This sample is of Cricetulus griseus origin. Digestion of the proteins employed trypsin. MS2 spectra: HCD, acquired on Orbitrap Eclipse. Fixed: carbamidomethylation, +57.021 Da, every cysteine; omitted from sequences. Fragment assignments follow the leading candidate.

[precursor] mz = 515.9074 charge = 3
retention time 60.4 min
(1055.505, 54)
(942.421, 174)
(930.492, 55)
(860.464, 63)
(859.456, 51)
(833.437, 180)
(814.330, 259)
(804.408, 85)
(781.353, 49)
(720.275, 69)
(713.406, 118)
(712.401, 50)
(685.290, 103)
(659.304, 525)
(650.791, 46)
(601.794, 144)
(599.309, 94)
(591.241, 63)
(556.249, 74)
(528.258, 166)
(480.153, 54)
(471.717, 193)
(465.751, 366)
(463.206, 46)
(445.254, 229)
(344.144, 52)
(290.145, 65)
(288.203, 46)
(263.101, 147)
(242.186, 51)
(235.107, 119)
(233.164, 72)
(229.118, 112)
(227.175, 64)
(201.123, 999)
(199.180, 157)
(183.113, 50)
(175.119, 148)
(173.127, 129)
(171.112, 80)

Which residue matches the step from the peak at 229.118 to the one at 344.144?
The two peaks differ by 115.026; this matches aspartate (D), residue mass 115.027.

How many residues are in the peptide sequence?
12 residues.

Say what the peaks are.
175.12 is y1, 290.15 is y2, 556.25 is y4, 685.29 is y5, 814.33 is y6, 942.42 is y7, 471.72 is y7 2+, 1055.51 is y8, 528.26 is y8 2+, 601.79 is y9 2+, 659.30 is y10 2+, 229.12 is b2, 344.14 is b3, 463.21 is y7-NH3 2+, 650.79 is y10-NH3 2+, 201.12 is a2, 235.11 is internal DF-CO, 242.19 is internal LK, 263.10 is internal DF

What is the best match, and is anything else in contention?
DIDFLKEEEHDR - very high, 99%

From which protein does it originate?
Inosine-5'-monophosphate dehydrogenase 2 (IMPDH2, P12269), residues 162 to 173; the same sequence is also encoded elsewhere (other genes: 1).